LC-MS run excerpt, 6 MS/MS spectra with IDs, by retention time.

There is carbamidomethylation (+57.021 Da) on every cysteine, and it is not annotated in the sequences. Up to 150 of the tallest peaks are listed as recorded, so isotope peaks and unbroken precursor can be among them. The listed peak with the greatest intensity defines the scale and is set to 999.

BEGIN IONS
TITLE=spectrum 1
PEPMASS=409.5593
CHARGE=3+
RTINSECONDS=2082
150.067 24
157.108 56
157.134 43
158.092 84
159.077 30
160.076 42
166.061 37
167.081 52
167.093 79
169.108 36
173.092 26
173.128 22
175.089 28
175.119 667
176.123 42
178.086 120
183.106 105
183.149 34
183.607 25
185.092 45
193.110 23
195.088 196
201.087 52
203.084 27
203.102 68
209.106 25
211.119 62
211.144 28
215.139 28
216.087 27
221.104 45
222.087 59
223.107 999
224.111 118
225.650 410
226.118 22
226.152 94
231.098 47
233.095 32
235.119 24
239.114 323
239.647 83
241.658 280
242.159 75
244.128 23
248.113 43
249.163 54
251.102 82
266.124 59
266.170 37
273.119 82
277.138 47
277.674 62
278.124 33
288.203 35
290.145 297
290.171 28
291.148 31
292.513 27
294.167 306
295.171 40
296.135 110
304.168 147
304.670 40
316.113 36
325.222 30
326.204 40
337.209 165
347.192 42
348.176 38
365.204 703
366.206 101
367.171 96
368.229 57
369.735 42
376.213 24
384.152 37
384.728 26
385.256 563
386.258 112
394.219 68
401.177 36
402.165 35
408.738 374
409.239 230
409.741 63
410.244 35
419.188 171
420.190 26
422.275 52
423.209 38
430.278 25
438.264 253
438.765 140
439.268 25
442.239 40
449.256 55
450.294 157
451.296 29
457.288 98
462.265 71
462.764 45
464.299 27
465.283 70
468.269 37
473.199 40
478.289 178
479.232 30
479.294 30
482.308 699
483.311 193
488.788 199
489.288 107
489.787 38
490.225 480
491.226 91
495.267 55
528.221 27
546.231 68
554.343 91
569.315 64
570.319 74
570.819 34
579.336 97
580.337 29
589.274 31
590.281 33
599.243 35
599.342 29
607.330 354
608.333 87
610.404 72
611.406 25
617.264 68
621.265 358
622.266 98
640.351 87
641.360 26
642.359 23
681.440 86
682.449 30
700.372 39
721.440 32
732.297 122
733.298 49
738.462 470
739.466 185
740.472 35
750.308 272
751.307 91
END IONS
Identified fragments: 157.108 y1-H2O+; 158.092 y1-NH3+; 175.119 y1+; 176.123 y1+ M+1; 223.107 a2+; 224.111 a2+ M+1; 233.095 b2-H2O+; 241.658 y4++; 242.159 y4++ M+1; 251.102 b2+; 266.124 int HGA; 278.124 int THG-H2O; 288.203 y2+; 292.513 y8+++; 296.135 int THG; 367.171 int THGA; 368.229 y3-NH3+; 369.735 y7++; 385.256 y3+; 386.258 y3+ M+1; 394.219 int HGAK; 438.264 y8++; 438.765 y8++ M+1; 439.268 y8++ M+2; 464.299 y4-H2O+; 465.283 y4-NH3+; 482.308 y4+; 483.311 y4+ M+1; 488.788 y9++; 489.288 y9++ M+1; 489.787 y9++ M+2; 528.221 b5-H2O+; 546.231 b5+; 570.319 y10++; 570.819 y10++ M+1; 589.274 a6+; 610.404 y5+; 611.406 y5+ M+1; 617.264 b6+; 681.440 y6+; 682.449 y6+ M+1; 721.440 y7-NH3+; 738.462 y7+; 739.466 y7+ M+1; 740.472 y7+ M+2
Shortlist: {"SYTHGAKPPLR": "high"}
Modifications: none | Monoisotopic mass: 1225.6568 Da | Matched intensity: 41% | Protein match: Sporulation related protein (SPO2925, Q5LPC3) | Observed mass: 1225.656 Da
Looks chimeric with: RHAIEMAEDR/3 at m/z 409.87, with 290.145 y2+; 294.167 b2+; 365.204 b3+; 419.188 y3+; 478.289 b4+; 490.225 y4+; 607.330 b5+; 621.265 y5+; 750.308 y6+

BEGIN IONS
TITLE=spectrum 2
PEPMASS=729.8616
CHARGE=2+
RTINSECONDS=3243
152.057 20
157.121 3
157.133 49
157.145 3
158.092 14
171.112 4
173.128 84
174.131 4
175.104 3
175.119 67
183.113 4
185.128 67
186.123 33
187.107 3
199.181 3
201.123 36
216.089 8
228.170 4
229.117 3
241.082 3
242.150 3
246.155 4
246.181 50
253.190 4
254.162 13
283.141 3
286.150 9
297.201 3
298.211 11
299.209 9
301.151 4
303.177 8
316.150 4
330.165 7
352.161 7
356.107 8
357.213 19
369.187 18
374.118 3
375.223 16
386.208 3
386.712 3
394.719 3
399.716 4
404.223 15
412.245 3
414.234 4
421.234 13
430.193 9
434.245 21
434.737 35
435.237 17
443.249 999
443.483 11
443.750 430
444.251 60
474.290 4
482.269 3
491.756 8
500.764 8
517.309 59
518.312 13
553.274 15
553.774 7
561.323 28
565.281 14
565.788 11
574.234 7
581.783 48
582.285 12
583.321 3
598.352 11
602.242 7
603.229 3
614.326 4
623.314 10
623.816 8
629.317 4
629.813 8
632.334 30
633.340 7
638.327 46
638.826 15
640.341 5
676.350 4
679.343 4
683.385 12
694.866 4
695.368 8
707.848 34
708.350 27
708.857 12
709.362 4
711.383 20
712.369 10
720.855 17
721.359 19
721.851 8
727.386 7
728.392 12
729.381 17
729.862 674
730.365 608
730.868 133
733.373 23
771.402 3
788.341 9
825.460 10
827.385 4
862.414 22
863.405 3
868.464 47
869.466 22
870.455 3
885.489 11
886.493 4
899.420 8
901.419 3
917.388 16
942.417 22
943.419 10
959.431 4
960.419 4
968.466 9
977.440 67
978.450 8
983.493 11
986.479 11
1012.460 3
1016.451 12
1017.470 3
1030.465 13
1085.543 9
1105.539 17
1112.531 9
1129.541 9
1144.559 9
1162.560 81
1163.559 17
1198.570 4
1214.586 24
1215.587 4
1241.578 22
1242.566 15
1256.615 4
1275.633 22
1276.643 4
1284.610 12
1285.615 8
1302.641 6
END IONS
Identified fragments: 158.092 y1-NH3+; 173.128 a2+; 174.131 a2+ M+1; 175.119 y1+; 183.113 b2-H2O+; 201.123 b2+; 229.117 int VE; 246.155 y2+; 254.162 int PR; 286.150 y3-NH3+; 303.177 y3+; 330.165 b3+; 356.107 int EED-H2O; 369.187 int DPR; 374.118 int EED; 394.719 y7++; 404.223 y4+; 434.245 y8-H2O++; 434.737 y8-NH3++; 435.237 y8-NH3++ M+1; 443.249 y8++; 443.750 y8++ M+1; 444.251 y8++ M+2; 482.269 int PRDL; 491.756 y9-H2O++; 500.764 y9++; 517.309 y5+; 518.312 y5+ M+1; 565.281 y10++; 574.234 b5+; 583.321 int PRDLT; 614.326 y6-H2O+; 632.334 y6+; 633.340 y6+ M+1; 640.341 int PRDLTG; 679.343 y12++; 720.855 prec-H2O++; 721.359 prec-H2O++ M+1; 729.862 prec++; 730.365 prec++ M+1; 730.868 prec++ M+2; 827.385 b7+; 868.464 y8-NH3+; 869.466 y8-NH3+ M+1; 885.489 y8+; 886.493 y8+ M+1; 942.417 b8+; 943.419 b8+ M+1; 983.493 y9-NH3+; 1112.531 y10-NH3+; 1241.578 y11-NH3+; 1256.615 a12+; 1284.610 b12+; 1285.615 b12+ M+1
Shortlist: {"TVEEDPRDLTGAR": "high"}
Modifications: none | Monoisotopic mass: 1457.7110 Da | Matched intensity: 74% | Protein match: 5-bromo-4-chloroindolyl phosphate hydrolysis protein (SPO2985, Q5LP65) | Observed mass: 1457.709 Da
Looks chimeric with: ALIGKDEGDSVEVK/2 at m/z 730.38, with 185.128 b2+; 246.181 y2+; 298.211 b3+; 375.223 y3+; 474.290 y4+; 561.323 y5+; 598.352 b6+; 676.350 y6+; 733.373 y7+; 862.414 y8+; 977.440 y9+; 986.479 b10+; 1085.543 b11+; 1105.539 y10+; 1162.560 y11+; 1214.586 b12+

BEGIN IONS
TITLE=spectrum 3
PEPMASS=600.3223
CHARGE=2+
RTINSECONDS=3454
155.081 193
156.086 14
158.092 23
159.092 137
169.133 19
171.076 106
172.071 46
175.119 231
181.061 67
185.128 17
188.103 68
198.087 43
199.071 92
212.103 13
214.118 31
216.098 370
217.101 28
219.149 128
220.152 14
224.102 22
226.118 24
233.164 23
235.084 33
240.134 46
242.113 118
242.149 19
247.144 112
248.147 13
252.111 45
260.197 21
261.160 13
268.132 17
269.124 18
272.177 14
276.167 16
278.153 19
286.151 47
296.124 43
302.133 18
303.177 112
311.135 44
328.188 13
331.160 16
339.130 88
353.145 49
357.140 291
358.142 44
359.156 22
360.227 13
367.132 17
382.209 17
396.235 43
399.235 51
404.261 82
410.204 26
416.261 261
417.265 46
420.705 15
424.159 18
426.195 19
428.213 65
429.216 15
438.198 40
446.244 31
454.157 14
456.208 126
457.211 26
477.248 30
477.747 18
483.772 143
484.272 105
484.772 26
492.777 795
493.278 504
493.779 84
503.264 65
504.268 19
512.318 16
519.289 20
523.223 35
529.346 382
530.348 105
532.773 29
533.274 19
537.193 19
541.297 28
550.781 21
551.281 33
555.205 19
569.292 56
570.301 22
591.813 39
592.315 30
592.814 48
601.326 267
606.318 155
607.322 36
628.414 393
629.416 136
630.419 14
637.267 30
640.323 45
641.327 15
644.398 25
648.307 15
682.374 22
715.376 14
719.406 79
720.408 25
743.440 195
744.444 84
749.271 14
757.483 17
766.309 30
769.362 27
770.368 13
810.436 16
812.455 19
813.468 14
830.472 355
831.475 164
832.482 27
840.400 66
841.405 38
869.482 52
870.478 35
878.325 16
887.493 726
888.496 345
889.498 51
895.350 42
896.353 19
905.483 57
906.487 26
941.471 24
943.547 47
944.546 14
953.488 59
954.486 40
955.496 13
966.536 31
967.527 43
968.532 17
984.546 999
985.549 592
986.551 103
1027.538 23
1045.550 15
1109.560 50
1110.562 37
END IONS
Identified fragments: 155.081 int PG; 156.086 int PG M+1; 158.092 y1-NH3+; 175.119 y1+; 188.103 a2+; 198.087 b2-H2O+; 199.071 b2-NH3+; 212.103 int NP; 216.098 b2+; 217.101 b2+ M+1; 224.102 int PGS-H2O; 242.113 int PGS; 242.149 int LQ; 269.124 int NPG; 286.151 y2-NH3+; 296.124 b3-NH3+; 302.133 int SDV; 303.177 y2+; 328.188 int DVI; 353.145 b4-NH3+; 357.140 int PGSD; 358.142 int PGSD M+1; 359.156 int GSDV; 399.235 y3-NH3+; 416.261 y3+; 417.265 y3+ M+1; 456.208 int PGSDV; 457.211 int PGSDV M+1; 483.772 y9-H2O++; 484.272 y9-H2O++ M+1; 484.772 y9-H2O++ M+2; 492.777 y9++; 493.278 y9++ M+1; 493.779 y9++ M+2; 512.318 y4-NH3+; 529.346 y4+; 530.348 y4+ M+1; 555.205 b6-NH3+; 569.292 int PGSDVI; 591.813 prec-NH3++; 592.315 prec-NH3++ M+1; 628.414 y5+; 629.416 y5+ M+1; 630.419 y5+ M+2; 743.440 y6+; 744.444 y6+ M+1; 812.455 y7-H2O+; 830.472 y7+; 831.475 y7+ M+1; 832.482 y7+ M+2; 869.482 y8-H2O+; 870.478 y8-H2O+ M+1; 887.493 y8+; 888.496 y8+ M+1; 889.498 y8+ M+2; 966.536 y9-H2O+; 967.527 y9-NH3+; 968.532 y9-NH3+ M+1; 984.546 y9+; 985.549 y9+ M+1; 986.551 y9+ M+2
Shortlist: {"TNPGSDVILQR": "high"}
Modifications: none | Monoisotopic mass: 1198.6306 Da | Matched intensity: 73% | Protein match: Dihydrofolate synthase/folylpolyglutamate synthase (folC, Q5LLV3) | Observed mass: 1198.630 Da
Looks chimeric with: NHDGVNEEWISDKTR/3 at m/z 600.61, with 252.111 b2+; 276.167 y2+; 404.261 y3+; 424.159 b4+; 519.289 y4+; 523.223 b5+; 606.318 y5+; 637.267 b6+; 719.406 y6+; 766.309 b7+; 895.350 b8+; 905.483 y7+

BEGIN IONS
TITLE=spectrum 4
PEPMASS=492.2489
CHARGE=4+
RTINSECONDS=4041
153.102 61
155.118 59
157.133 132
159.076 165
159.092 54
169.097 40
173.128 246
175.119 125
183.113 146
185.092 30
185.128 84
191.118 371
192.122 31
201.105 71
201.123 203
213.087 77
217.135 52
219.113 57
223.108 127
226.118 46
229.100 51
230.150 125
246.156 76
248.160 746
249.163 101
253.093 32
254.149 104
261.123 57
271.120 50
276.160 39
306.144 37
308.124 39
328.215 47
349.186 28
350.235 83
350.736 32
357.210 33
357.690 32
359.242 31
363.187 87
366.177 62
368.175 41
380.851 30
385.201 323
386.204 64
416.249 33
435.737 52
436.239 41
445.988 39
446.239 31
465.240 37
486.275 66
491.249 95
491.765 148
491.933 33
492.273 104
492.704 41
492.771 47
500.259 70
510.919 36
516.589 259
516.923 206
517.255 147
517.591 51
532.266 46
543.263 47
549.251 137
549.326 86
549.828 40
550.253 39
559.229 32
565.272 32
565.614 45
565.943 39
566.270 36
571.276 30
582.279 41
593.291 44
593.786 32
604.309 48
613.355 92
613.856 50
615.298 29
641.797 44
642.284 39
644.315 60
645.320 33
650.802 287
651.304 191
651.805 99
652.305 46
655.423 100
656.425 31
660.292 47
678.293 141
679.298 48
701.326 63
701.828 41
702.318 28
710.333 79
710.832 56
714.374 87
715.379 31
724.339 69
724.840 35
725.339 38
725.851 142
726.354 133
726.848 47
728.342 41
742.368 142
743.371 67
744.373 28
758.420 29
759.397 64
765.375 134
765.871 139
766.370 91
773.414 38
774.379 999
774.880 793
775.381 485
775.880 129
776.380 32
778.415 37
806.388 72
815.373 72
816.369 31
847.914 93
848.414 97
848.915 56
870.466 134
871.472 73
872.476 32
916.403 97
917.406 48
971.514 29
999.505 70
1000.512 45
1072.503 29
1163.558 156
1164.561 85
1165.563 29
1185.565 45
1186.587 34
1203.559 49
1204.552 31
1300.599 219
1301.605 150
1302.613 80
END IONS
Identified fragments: 159.076 int SA; 173.128 a2+; 183.113 b2-H2O+; 191.118 int AF-CO; 192.122 int AF-CO M+1; 201.105 int PM-CO; 201.123 b2+; 219.113 int AF; 229.100 int PM; 230.150 y2-H2O+; 248.160 y2+; 249.163 y2+ M+1; 254.149 b3-H2O+; 261.123 int PY; 306.144 int SAF; 363.187 y3+; 385.201 int PMR; 386.204 int PMR M+1; 486.275 int PPYK; 516.589 y13+++; 516.923 y13+++ M+1; 517.255 y13+++ M+2; 517.591 y13+++ M+3; 532.266 int FPMR; 549.251 y5+; 550.253 y5+ M+1; 565.614 y14+++; 565.943 y14+++ M+1; 582.279 y10++; 678.293 y6+; 679.298 y6+ M+1; 725.851 y12++; 726.354 y12++ M+1; 742.368 int PMRPPY; 743.371 int PMRPPY M+1; 744.373 int PMRPPY M+2; 765.375 y13-H2O++; 765.871 y13-NH3++; 766.370 y13-NH3++ M+1; 774.379 y13++; 774.880 y13++ M+1; 775.381 y13++ M+2; 775.880 y13++ M+3; 806.388 y7+; 847.914 y14++; 848.414 y14++ M+1; 848.915 y14++ M+2; 1163.558 y10+; 1164.561 y10+ M+1; 1165.563 y10+ M+2
Shortlist: {"LSAFPMRPPYKEGEDTK": "high"}
Modifications: none | Monoisotopic mass: 1964.9666 Da | Matched intensity: 58% | Protein match: Carbamoyl phosphate synthase large chain (carB, Q5LUX9) | Observed mass: 1964.966 Da

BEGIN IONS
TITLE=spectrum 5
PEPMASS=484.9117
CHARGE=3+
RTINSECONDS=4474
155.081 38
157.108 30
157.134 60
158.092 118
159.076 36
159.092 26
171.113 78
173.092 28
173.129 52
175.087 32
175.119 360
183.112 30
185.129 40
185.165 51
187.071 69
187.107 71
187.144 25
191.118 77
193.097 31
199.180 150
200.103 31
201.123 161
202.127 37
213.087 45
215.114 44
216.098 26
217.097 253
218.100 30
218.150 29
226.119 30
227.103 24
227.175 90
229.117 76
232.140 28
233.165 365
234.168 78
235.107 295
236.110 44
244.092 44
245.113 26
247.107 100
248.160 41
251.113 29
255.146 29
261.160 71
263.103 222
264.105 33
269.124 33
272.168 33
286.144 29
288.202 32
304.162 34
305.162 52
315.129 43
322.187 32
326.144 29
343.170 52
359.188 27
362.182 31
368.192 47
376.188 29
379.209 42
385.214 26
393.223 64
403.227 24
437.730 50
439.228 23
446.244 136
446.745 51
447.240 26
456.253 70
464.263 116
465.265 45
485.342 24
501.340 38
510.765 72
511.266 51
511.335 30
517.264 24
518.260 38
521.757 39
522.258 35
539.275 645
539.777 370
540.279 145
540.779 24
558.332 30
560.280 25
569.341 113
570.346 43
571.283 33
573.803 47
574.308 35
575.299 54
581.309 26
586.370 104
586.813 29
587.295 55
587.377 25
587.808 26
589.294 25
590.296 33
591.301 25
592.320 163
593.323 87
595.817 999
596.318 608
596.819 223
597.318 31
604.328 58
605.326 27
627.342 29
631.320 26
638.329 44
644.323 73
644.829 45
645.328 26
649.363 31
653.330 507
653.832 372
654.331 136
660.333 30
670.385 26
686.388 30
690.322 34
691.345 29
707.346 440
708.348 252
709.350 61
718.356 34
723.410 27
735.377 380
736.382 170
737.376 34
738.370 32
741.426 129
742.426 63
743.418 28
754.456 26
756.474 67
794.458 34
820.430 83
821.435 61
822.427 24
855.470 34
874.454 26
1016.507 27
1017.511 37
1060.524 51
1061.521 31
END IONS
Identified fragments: 155.081 int PG; 157.108 y1-H2O+; 158.092 y1-NH3+; 159.076 int GT; 171.113 int LG; 175.119 y1+; 187.071 int GE; 201.123 int DL-CO; 202.127 int DL-CO M+1; 215.114 y2-NH3+; 229.117 int DL; 232.140 y2+; 235.107 a2+; 236.110 a2+ M+1; 263.103 b2+; 264.105 b2+ M+1; 343.170 int GER; 359.188 y7-H2O++; 362.182 y3-NH3+; 368.192 y7++; 376.188 b3+; 379.209 y3+; 437.730 y8-NH3++; 446.244 y8++; 446.745 y8++ M+1; 456.253 int LGER; 510.765 y9++; 511.266 y9++ M+1; 539.275 y10++; 539.777 y10++ M+1; 540.279 y10++ M+2; 540.779 y10++ M+3; 581.309 y5+; 586.813 y11-H2O++; 595.817 y11++; 596.318 y11++ M+1; 596.819 y11++ M+2; 597.318 y11++ M+3; 638.329 y6+; 644.323 y12-H2O++; 644.829 y12-H2O++ M+1; 645.328 y12-H2O++ M+2; 653.330 y12++; 653.832 y12++ M+1; 654.331 y12++ M+2; 718.356 b6+; 735.377 y7+; 736.382 y7+ M+1; 874.454 y8-NH3+; 1060.524 y10-NH3+; 1061.521 y10-NH3+ M+1
Shortlist: {"FDLGERPGTTFGR": "high"}
Modifications: none | Monoisotopic mass: 1451.7157 Da | Matched intensity: 57% | Protein match: Porin domain-containing protein (SPO2610, Q5LQ85) | Observed mass: 1451.713 Da
Looks chimeric with: FLDQAAFR/2 at m/z 484.25, with 261.160 b2+; 322.187 y2+; 393.223 y3+; 464.263 y4+; 592.320 y5+; 707.346 y6+; 820.430 y7+

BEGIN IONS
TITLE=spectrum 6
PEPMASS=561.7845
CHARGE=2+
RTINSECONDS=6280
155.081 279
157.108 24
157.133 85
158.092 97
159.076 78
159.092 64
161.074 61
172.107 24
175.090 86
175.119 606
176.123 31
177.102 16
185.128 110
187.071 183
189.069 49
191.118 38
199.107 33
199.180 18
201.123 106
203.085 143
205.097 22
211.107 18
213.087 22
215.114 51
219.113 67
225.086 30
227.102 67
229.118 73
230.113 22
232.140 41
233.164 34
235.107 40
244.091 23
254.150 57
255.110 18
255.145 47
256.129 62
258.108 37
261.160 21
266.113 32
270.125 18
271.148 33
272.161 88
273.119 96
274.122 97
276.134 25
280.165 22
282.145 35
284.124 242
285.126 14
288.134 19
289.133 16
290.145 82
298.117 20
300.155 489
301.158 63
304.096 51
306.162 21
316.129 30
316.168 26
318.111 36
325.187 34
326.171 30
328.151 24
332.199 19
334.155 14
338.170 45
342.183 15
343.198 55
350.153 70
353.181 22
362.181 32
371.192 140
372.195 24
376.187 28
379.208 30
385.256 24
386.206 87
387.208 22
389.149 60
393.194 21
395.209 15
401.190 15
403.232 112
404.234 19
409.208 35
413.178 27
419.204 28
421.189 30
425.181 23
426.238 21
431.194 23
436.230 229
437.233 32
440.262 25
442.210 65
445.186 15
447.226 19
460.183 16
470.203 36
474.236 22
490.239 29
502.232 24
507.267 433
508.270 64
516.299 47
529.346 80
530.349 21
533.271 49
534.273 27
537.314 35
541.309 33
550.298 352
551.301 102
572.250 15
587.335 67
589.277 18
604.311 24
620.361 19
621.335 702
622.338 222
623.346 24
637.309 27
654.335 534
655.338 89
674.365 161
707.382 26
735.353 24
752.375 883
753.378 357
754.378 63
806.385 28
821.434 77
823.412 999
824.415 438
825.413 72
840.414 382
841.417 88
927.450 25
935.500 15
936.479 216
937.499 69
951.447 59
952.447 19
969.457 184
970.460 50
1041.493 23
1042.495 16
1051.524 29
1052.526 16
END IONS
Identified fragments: 157.108 y1-H2O+; 157.133 int IA-CO; 158.092 y1-NH3+; 159.076 a2+; 175.090 int AM-CO; 175.119 y1+; 176.123 y1+ M+1; 185.128 int IA; 187.071 b2+; 191.118 int AF-CO; 201.123 int DI-CO; 203.085 int AM; 219.113 int AF; 229.118 int DI; 233.164 int FL-CO; 261.160 int FL; 272.161 a3+; 273.119 y2-NH3+; 274.122 int AMA; 282.145 b3-H2O+; 290.145 y2+; 300.155 b3+; 301.158 b3+ M+1; 316.168 int IAM; 332.199 int AFL; 343.198 a4+; 350.153 int MAF; 353.181 b4-H2O+; 371.192 b4+; 372.195 b4+ M+1; 376.187 int FLD; 386.206 y3-NH3+; 387.208 int IAMA; 403.232 y3+; 404.234 y3+ M+1; 421.189 int AMAF; 431.194 int DIAM; 447.226 int AFLD; 474.236 a5+; 502.232 b5+; 533.271 y4-NH3+; 534.273 y4-NH3+ M+1; 550.298 y4+; 551.301 y4+ M+1; 604.311 y5-NH3+; 621.335 y5+; 622.338 y5+ M+1; 623.346 y5+ M+2; 735.353 y6-NH3+; 752.375 y6+; 753.378 y6+ M+1; 754.378 y6+ M+2; 806.385 y7-NH3+; 823.412 y7+; 824.415 y7+ M+1; 825.413 y7+ M+2; 1051.524 y9+; 1052.526 y9+ M+1
Shortlist: {"ADIAMAFLDR": "high"}
Modifications: none | Monoisotopic mass: 1121.5539 Da | Matched intensity: 59% | Protein match: DUF427 domain-containing protein (SPO2858, Q5LPJ0) | Observed mass: 1121.554 Da
Looks chimeric with: GMDFSAMLPR/2 at m/z 562.77, with 189.069 b2+; 304.096 b3+; 385.256 y3+; 516.299 y4+; 587.335 y5+; 674.365 y6+; 821.434 y7+

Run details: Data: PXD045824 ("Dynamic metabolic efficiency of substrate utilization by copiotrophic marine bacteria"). Organisms in this study: Alteromonas macleodii and Ruegeria pomeroyi DSS-3. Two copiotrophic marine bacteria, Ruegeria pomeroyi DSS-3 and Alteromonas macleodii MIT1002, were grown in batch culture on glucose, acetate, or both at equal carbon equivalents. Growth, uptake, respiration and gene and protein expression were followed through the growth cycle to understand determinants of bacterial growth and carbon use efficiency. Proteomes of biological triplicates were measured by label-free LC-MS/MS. Sample details: strain: DSS-3; material: cells; medium: glucose + acetate. The proteins underwent trypsin digestion. For these measurements the instrument was Orbitrap Fusion.